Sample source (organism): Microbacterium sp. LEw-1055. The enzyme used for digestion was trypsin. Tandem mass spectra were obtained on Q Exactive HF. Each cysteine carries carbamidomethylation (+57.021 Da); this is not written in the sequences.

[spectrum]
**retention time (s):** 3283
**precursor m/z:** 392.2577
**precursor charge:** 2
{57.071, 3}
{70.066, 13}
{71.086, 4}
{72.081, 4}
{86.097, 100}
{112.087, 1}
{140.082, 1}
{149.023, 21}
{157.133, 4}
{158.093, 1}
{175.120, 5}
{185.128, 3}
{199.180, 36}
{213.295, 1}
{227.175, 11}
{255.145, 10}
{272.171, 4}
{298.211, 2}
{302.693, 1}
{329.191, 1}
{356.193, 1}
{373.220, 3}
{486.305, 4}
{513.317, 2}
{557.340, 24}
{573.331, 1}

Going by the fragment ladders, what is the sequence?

The precursor ion (m/z 392.2577, charge 2+) has a neutral mass of 782.501 Da.

y ions read from the C-terminal end; the starting point is water plus a proton (19.018):
y1 175.120: +156.102 = R
y2 272.171: +97.051 = P
y3 373.220: +101.049 = T
y4 486.305: +113.085 = L/I
y5 557.340: +71.035 = A
MH+ exceeds the last y ion by 226.17, corresponding to possibly L/I + L/I

The b ladder begins at 1.007 (a proton) and is read from the N-terminus:
b2 227.175: +226.168 = possibly L/I + L/I
b3 298.211: +71.036 = A

Partial sequence: {226.168}ALTPR. Mass does not tell L from I, so L stands for either.

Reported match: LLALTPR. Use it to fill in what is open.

226.168 Da is LL, whose residues add up to 226.168.
The peptide's calculated mass is 782.501 Da.

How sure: very strong
Interpreted peaks: 70.066 -> imm P, 86.097 -> imm L/I, 112.087 -> imm R-NH3, 157.133 -> internal LA-CO, 158.093 -> y1-NH3+, 175.120 -> y1+, 185.128 -> internal LA, 199.180 -> a2+, 227.175 -> b2+, 255.145 -> y2-NH3+, 272.171 -> y2+, 298.211 -> b3+, 356.193 -> y3-NH3+, 373.220 -> y3+, 486.305 -> y4+, 557.340 -> y5+